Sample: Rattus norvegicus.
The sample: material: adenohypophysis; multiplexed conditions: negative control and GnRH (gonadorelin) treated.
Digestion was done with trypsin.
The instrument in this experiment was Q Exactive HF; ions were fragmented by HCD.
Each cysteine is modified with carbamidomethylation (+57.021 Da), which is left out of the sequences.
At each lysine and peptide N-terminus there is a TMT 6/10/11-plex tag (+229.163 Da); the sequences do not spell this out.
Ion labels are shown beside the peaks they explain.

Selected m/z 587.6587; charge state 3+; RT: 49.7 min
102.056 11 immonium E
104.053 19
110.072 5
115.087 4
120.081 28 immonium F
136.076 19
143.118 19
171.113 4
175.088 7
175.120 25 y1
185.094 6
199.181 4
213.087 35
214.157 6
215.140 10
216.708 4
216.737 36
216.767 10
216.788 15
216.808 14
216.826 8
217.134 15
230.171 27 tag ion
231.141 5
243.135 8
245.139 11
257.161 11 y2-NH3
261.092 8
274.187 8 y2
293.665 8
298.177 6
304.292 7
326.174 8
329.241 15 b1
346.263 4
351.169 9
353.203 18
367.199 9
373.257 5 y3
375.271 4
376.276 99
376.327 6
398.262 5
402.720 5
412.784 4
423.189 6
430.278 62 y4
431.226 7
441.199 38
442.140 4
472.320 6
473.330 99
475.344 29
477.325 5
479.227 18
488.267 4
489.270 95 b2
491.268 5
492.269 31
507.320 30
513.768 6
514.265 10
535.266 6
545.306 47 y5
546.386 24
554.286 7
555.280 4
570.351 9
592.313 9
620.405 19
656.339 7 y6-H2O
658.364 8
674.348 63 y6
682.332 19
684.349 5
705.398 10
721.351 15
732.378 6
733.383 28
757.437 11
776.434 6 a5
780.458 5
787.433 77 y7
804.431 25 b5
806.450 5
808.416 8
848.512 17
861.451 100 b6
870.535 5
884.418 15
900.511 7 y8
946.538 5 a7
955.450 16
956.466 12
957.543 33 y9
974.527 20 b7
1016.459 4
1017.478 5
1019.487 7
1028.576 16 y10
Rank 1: VCPFAGILEN[+0.9840]GVVR
Chance of being right: 99%
Molecular formula: C76[13C]4H130N19[15N]O22S | Precursor mass error: +2.8 ppm | Bond coverage: 12 of 13 | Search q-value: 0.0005 | Source protein: Beta-2-glycoprotein 1 (Apoh, P26644) | Observed mass: 1759.954 Da